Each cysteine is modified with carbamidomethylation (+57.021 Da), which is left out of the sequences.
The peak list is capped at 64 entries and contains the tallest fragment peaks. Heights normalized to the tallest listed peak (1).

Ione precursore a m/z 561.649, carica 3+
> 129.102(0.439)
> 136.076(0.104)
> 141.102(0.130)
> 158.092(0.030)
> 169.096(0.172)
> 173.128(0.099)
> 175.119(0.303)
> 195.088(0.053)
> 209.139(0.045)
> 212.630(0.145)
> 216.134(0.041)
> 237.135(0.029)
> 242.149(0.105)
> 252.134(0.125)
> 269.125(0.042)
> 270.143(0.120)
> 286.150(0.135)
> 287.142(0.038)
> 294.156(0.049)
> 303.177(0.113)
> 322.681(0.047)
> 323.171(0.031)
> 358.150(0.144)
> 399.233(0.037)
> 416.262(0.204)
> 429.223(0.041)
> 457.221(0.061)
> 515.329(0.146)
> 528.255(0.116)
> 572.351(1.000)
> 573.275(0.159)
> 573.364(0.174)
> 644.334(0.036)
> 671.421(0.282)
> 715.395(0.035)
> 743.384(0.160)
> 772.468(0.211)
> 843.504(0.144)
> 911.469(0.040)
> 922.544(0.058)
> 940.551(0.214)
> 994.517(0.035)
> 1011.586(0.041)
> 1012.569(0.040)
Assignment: SKYGHVAPATVGVIQR
ID confidence: secure, 98%
Formula: C75H123N23O21; Monoisotopic mass: 1681.9264 Da; Share of listed intensity explained: 78%; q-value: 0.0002; From protein: Helicase HerA-like C-terminal domain-containing protein (SAMN04488557_0730, A0A1I7MY10); Observed mass: 1681.925 Da; Stretches of unproven order: S1-K2, Y3-H5
Annotation:
136.076 imm(Y)
141.102 internal AP-CO
158.092 y1-NH3
169.096 internal AP
175.119 y1
195.088 internal GH
209.139 internal HV-CO
216.134 b2
237.135 internal HV
242.149 internal IQ
252.134 internal PAT-H2O
270.143 internal PAT
286.150 y2-NH3
287.142 b5++
294.156 internal GHV
303.177 y2
358.150 internal YGH
399.233 y3-NH3
416.262 y3
457.221 internal YGHV
515.329 y4
572.351 y5
573.275 b5
671.421 y6
743.384 b7
772.468 y7
843.504 y8
911.469 b9
922.544 y9-H2O
940.551 y9
994.517 b10-H2O
1011.586 y10

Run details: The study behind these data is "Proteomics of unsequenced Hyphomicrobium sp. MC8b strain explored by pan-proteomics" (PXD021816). Sample origin: Hyphomicrobium sp. MC8b. Sample details: strain: MC8b; material: cells; medium: mineral minimal medium; time: exponential phase; genome: PRJEB40967. Proteins were proteolysed with trypsin. The spectra were recorded on Q Exactive HF.